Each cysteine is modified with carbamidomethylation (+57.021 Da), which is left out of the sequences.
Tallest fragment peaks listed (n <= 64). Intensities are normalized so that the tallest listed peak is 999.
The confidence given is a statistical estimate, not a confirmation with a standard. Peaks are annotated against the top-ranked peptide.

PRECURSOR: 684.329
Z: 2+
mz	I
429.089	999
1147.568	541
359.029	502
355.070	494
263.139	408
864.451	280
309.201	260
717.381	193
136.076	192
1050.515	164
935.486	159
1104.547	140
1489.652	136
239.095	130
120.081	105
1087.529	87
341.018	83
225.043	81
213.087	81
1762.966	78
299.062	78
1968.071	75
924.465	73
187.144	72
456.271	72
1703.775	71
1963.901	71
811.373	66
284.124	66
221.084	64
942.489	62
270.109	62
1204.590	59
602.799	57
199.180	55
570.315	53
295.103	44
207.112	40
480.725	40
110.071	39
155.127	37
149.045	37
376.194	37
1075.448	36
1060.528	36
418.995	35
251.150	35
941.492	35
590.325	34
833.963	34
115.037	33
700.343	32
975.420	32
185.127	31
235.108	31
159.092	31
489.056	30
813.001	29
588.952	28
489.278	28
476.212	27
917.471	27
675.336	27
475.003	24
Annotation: 120.081 -> immonium F | 136.076 -> immonium Y | 155.127 -> y1 | 270.109 -> GPD internal | 284.124 -> PDA internal | 309.201 -> y3 | 456.271 -> y4 | 570.315 -> y5 | 602.799 -> y11²⁺ | 717.381 -> y6 | 864.451 -> y7 | 935.486 -> y8 | 1050.515 -> y9 | 1147.568 -> y10 | 1204.590 -> y11
Rank 1: YGPDAFFNFPGK[+8.0142] (prob. 99%)
Calculated mass: 1366.6437 Da
Matched intensity: 32%
Source protein: Lipopolysaccharide-responsive and beige-like anchor protein (LRBA, P50851)
Location: 201-212
Species: Homo sapiens

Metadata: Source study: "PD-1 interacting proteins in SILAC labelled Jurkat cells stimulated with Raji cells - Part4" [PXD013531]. The sample material stems from Homo sapiens. The study identifies proteins that interact with PD-1 in Jurkat T cells expressing Twin-Strep-tagged PD-1 after contact with SILAC heavy-labelled Raji B cells, expressing or lacking PD-L1, that present the superantigen SEE. Cells were analysed before stimulation and after 2 min of stimulation, in three independent replicates. Experimental condition: strain: Jurkat T cells with heavy-labelled Raji B cells; material: PD-1-OST affinity-purified complexes from cell lysate; extract: Strep-Tactin affinity purification. enzyme=trypsin. Instrument = Orbitrap Fusion Lumos. Processing: isotope clusters collapsed and converted to charge 1; other peaks left as measured.